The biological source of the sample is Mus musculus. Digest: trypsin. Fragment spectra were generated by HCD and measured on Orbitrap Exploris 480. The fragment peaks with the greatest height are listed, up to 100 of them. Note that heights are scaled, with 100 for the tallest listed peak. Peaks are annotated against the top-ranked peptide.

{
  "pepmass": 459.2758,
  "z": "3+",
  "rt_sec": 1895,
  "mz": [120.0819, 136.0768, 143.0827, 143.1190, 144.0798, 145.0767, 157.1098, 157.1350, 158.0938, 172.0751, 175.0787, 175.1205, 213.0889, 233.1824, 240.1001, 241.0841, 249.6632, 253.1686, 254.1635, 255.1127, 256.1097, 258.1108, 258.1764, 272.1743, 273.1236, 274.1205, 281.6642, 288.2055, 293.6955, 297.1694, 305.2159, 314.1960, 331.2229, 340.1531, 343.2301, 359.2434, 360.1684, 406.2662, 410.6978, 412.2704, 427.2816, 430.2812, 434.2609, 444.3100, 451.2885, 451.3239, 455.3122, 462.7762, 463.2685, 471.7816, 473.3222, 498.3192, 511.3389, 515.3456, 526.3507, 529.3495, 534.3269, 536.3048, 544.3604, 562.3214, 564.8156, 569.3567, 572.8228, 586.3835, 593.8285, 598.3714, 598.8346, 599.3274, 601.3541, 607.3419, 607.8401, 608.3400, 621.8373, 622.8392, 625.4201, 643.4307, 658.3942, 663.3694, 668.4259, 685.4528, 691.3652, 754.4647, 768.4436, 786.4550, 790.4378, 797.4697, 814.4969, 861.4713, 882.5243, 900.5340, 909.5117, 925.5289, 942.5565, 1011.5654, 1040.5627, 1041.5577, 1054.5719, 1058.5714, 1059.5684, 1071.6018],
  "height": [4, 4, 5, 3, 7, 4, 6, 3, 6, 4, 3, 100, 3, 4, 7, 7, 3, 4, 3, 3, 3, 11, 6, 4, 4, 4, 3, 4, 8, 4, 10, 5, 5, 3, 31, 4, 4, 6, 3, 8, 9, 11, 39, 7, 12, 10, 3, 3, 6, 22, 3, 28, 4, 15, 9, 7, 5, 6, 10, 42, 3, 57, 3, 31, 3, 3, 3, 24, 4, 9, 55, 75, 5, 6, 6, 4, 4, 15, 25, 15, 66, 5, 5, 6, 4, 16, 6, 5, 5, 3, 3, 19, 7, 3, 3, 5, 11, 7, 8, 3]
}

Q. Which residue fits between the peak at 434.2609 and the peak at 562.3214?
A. Taking the difference yields 128.0605, in agreement with glutamine (Q), residue mass 128.0586.

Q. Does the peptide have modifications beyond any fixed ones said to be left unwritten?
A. Modified: yes (a TMTpro tag on the N-terminus).

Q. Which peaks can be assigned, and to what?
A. y1 = 175.12, y2 = 331.22, y3 = 444.31, y4 = 515.35, y4^2 = 258.18, y5 = 586.38, y5^2 = 293.70, y6 = 685.45, y6^2 = 343.23, y7 = 814.50, y8 = 942.56, y8^2 = 471.78, b1 = 434.26, b2 = 562.32, b3 = 691.37, b4 = 790.44, b5 = 861.47, b8^2 = 601.35, y1-H2O = 157.11, y1-NH3 = 158.09, y2-NH3 = 314.20, y3-NH3 = 427.28, y4-NH3 = 498.32, y4-NH3^2 = 249.66, y5-NH3 = 569.36, y6-NH3 = 668.43, y7-NH3 = 797.47, y8-NH3 = 925.53, y8-H2O^2 = 462.78, y8-NH3^2 = 463.27, a1 = 406.27, a2 = 534.33, a3 = 663.37, int. AA = 143.08, int. QE-H2O = 240.10, int. QE = 258.11, int. AALR = 412.27, whole tag = 305.22

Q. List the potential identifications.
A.
1. (+304.21)-EQEVAALRR (0.99)

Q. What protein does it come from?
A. Leucine zipper putative tumor suppressor 3 (Lzts3, A2AHG0), residues 359 to 367.

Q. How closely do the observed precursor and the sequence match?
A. The computed m/z is 459.2707; the error is therefore +11.0 ppm.

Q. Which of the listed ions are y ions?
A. y1, y2, y3, y4, y5, y6, y7 and y8.